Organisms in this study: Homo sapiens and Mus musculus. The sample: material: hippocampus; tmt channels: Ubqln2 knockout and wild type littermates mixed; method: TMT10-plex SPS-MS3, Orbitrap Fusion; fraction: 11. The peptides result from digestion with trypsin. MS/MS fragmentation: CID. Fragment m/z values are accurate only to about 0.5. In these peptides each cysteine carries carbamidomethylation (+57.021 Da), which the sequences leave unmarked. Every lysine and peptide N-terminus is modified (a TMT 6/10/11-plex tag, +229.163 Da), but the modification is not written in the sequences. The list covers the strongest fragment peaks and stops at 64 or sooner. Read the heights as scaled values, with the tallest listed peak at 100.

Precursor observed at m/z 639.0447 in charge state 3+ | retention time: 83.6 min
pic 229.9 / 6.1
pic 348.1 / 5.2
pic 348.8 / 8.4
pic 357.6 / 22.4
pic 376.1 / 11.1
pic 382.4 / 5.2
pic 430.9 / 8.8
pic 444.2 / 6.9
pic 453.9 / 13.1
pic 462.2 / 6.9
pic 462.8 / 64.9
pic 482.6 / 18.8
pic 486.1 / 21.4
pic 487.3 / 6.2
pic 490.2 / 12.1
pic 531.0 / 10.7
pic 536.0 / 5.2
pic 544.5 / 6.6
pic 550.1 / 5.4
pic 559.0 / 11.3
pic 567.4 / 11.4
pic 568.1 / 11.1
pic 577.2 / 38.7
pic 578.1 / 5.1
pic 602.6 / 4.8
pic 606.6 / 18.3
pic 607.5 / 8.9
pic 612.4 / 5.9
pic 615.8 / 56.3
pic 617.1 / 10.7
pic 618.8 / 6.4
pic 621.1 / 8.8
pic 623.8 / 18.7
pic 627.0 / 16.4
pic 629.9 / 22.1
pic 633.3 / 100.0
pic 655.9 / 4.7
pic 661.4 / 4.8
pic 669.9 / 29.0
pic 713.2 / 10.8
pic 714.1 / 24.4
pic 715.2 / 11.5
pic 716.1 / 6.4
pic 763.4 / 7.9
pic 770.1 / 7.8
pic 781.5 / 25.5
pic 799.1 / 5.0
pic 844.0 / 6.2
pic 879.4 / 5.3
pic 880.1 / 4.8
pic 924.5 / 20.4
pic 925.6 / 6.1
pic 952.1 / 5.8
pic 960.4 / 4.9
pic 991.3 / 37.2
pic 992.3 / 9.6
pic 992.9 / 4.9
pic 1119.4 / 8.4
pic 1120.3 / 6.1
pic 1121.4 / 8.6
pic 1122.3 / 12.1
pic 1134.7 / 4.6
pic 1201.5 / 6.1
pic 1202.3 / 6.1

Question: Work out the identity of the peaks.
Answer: {"y1+ +K": 376.1, "y2+ +N": 490.2, "y3+ +S": 577.2, "y4+ +H": 714.1, "y4++": 357.6, "y6+ +PL": 924.5, "y6++": 462.8, "y8+ +PL": 1134.7, "y8++": 568.1, "b3+ +ANA": 486.1, "b6+ +PPT": 781.5, "b8+ +PL": 991.3, "b10+ +PL": 1201.5, "b11++ +H": 669.9, "b12++ +S": 713.2, "b6-H2O+": 763.4, "b7-H2O++": 430.9, "precursor-H2O+++": 633.3, "y3+ M+1": 578.1, "y6+ M+1": 925.6, "b8+ M+1": 992.3}

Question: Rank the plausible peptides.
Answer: ANAPPTPLPLHSNK [0.99]

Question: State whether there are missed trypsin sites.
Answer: It has none.